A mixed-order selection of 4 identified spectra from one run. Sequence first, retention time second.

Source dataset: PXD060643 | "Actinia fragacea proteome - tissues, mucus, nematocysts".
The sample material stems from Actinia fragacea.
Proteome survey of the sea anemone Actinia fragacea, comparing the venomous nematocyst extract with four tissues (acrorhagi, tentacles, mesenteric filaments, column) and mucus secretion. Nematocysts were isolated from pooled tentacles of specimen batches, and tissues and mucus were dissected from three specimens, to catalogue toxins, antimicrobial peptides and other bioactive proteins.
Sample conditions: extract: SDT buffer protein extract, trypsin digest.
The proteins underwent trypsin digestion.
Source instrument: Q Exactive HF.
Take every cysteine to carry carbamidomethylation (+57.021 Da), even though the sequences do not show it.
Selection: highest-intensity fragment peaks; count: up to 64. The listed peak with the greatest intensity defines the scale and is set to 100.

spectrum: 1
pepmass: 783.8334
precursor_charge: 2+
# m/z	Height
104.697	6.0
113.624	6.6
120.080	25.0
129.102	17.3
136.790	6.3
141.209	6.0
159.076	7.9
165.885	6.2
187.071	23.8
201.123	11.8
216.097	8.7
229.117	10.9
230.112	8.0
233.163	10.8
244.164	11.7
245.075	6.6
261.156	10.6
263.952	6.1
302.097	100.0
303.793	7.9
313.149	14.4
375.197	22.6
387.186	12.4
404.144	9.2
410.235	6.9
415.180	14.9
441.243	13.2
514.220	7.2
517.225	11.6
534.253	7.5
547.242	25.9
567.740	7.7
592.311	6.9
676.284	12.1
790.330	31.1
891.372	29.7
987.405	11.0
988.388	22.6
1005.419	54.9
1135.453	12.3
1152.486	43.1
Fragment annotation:
120.08 → immonium F
129.10 → y1-H2O
159.08 → a2
187.07 → b2
201.12 → int(DL-CO)
216.10 → int(NT)
229.12 → int(DL)
245.08 → int(ED)
261.16 → y3
302.10 → b3
375.20 → y4
387.19 → a4
415.18 → b4
547.24 → y6
567.74 → y11-H2O^2
676.28 → b6
790.33 → y8
891.37 → b8
987.41 → y10-H2O
988.39 → y10-NH3
1005.42 → y10
1135.45 → y11-NH3
1152.49 → y11
Best candidate: GEDLFNTNEGDNGGK (0.99)
tR = 31.1 min

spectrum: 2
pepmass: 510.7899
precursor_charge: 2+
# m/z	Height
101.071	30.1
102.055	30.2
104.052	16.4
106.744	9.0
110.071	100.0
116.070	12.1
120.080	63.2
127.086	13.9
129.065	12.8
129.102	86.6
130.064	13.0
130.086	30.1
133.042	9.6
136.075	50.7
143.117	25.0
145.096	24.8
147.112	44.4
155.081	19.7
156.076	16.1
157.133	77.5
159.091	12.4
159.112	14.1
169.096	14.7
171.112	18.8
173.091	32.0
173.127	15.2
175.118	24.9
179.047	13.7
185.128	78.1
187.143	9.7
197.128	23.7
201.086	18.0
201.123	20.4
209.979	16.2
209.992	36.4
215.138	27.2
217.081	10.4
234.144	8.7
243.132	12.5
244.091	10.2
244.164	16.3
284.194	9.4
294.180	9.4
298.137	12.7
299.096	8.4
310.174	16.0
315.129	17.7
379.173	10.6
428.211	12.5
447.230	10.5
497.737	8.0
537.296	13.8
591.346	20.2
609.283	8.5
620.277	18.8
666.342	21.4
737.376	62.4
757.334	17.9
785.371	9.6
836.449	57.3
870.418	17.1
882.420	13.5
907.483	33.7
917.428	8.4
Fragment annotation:
102.06 → immonium E
129.10 → y1-H2O
130.09 → y1-NH3
136.08 → immonium Y
147.11 → y1
157.13 → a2
185.13 → b2
284.19 → b3
310.17 → y2
315.13 → int(AEN)
428.21 → int(AENL)
537.30 → y4
666.34 → y5
737.38 → y6
836.45 → y7
907.48 → y8
Best candidate: LAVAENLYK (0.99)
tR = 34.5 min

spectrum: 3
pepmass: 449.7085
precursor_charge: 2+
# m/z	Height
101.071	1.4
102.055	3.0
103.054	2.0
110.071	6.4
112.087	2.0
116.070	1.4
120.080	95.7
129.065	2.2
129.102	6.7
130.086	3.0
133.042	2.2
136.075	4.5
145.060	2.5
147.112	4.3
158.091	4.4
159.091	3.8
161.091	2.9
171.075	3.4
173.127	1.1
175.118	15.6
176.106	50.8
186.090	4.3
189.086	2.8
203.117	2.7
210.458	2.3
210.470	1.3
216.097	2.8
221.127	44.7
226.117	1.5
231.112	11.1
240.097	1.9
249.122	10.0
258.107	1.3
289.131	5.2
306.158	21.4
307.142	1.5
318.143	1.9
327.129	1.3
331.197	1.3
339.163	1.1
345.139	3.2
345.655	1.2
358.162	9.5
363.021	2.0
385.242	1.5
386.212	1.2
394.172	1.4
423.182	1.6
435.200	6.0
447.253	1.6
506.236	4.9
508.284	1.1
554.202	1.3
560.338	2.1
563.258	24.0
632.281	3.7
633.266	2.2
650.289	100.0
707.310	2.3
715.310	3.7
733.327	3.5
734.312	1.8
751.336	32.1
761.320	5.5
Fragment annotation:
101.07 → int(GA-CO)
102.06 → immonium E
112.09 → immonium R-NH3
120.08 → immonium F
129.07 → int(GA)
145.06 → int(SG)
158.09 → y1-NH3
161.09 → int(TS-CO)
171.08 → int(TS-H2O)
175.12 → y1
189.09 → int(TS)
216.10 → int(SGA)
221.13 → a2
231.11 → b2-H2O
240.10 → int(GAE-H2O)
249.12 → b2
258.11 → int(GAE)
289.13 → y2-NH3
306.16 → y2
318.14 → b3-H2O
345.14 → int(SGAE)
435.20 → y3
506.24 → y4
563.26 → y5
632.28 → y6-H2O
633.27 → y6-NH3
650.29 → y6
733.33 → y7-H2O
734.31 → y7-NH3
751.34 → y7
Best candidate: FTSGAEMR (0.99)
tR = 14.9 min

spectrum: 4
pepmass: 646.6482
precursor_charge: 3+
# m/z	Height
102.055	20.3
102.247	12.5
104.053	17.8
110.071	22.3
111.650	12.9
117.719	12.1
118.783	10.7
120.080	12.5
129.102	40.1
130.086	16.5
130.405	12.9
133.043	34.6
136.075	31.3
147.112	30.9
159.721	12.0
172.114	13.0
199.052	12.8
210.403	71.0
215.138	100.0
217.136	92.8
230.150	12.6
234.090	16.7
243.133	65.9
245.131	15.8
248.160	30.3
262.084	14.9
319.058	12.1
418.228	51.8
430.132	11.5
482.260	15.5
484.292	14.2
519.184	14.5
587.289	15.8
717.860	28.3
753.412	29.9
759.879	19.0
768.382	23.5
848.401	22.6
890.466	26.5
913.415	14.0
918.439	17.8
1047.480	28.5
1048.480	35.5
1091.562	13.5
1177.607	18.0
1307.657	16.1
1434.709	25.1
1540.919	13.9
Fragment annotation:
102.06 → immonium E
110.07 → immonium H
129.10 → y1-H2O
130.09 → y1-NH3
133.04 → immonium C(cam)
136.08 → immonium Y
147.11 → y1
215.14 → a2
230.15 → y2-H2O
234.09 → int(CT-CO)
243.13 → b2
248.16 → y2
262.08 → int(CT)
482.26 → y4
717.86 → y14^2
753.41 → y7
759.88 → y15-NH3^2
768.38 → y15^2
848.40 → y16^2
890.47 → y8
1177.61 → y11
1434.71 → y14
Best candidate: IECTGAESSIHTGIYATK (0.99)
tR = 30.0 min